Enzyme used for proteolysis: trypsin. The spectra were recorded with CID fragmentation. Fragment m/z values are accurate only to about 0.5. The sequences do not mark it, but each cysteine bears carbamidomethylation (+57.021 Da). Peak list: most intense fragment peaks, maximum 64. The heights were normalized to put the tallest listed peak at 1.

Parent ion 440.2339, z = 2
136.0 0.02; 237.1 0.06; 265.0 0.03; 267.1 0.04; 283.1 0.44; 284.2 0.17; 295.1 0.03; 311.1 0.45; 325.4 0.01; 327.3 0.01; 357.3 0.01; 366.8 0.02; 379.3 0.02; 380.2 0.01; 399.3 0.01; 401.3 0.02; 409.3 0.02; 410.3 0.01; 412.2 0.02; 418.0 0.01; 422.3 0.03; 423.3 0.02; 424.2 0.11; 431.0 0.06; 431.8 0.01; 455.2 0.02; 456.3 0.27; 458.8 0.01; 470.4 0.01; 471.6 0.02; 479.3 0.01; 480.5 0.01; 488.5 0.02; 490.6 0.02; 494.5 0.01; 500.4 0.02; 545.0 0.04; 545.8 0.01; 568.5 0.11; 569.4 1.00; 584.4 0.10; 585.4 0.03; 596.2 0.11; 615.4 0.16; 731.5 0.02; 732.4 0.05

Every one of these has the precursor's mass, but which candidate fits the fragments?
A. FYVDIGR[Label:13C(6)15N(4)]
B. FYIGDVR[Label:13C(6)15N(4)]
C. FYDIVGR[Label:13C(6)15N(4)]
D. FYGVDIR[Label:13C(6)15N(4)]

Answer: B
Compare the matched b and y ions: 6 for A, 9 for B, 4 for C and 4 for D.

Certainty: secure
What each peak is:
imm Y: 136.0
y2-NH3: 267.1
a2: 283.1
y2: 284.2
b2: 311.1
b3: 424.2
y4: 456.3
y5: 569.4
b5: 596.2
y6: 732.4